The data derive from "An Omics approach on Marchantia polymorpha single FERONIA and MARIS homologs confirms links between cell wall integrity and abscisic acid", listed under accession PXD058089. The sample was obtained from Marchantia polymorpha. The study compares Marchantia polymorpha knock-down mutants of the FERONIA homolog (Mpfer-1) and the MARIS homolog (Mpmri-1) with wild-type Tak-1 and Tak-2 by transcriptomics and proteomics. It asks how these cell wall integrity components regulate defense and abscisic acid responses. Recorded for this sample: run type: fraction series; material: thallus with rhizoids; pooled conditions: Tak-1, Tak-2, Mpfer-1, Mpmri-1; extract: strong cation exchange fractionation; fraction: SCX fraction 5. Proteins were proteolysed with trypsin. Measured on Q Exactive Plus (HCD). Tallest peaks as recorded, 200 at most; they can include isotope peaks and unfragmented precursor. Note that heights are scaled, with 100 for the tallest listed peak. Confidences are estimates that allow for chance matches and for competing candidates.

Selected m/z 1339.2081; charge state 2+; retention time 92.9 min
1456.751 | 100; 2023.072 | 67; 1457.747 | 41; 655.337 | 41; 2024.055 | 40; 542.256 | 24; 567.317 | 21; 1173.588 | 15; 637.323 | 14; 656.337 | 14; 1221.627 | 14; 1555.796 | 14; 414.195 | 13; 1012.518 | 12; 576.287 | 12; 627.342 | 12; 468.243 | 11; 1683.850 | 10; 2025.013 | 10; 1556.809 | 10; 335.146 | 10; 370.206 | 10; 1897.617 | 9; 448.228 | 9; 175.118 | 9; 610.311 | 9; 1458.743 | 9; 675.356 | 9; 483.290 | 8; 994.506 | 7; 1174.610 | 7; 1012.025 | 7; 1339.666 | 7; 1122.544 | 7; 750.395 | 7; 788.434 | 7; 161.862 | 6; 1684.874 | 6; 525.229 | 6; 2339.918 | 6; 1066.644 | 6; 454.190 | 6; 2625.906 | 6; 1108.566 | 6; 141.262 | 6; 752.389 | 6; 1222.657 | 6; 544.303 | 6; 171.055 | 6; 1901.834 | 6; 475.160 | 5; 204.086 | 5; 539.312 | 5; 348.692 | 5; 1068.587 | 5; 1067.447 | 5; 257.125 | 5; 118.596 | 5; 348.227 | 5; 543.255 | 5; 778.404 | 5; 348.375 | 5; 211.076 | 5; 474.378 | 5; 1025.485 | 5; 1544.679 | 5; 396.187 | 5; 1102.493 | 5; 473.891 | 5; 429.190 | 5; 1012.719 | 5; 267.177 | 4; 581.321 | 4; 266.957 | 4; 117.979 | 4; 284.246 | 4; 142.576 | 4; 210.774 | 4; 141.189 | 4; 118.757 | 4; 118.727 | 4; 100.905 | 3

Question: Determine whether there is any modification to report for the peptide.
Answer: Yes, the peptide has carbamidomethylation on C23.

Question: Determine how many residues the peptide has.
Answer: The peptide has 24 residues.

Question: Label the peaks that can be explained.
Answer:
  1456.75 y12
  2023.07 y17
  1457.75 y12 iso1
  655.34 b7
  542.26 b6
  1173.59 y9
  637.32 b7-H2O
  656.34 b7 iso1
  1221.63 b12
  1555.80 y13
  414.20 b5
  1012.52 y17^2 iso1
  576.29 y4
  627.34 a7
  468.24 PLEQ internal
  1683.85 y14
  1556.81 y13 iso1
  335.15 y2
  370.21 LGAQ internal
  448.23 y3
  175.12 y1
  1458.74 y12 iso2
  675.36 y5
  994.51 b10
  1012.03 y17^2
  788.43 y6
  525.23 b6-NH3
  752.39 b8
  1068.59 y18^2
  543.26 b6 iso1
  778.40 y13^2
  396.19 b5-H2O

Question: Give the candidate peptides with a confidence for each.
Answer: GDLGAQIPLEQVPSVQQEIVQLC[Carbamidomethyl]R
ID confidence: 99%
Next best: n/a

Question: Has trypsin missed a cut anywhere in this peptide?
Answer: None.

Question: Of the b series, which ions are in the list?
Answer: b5, b6, b7, b8, b10 and b12.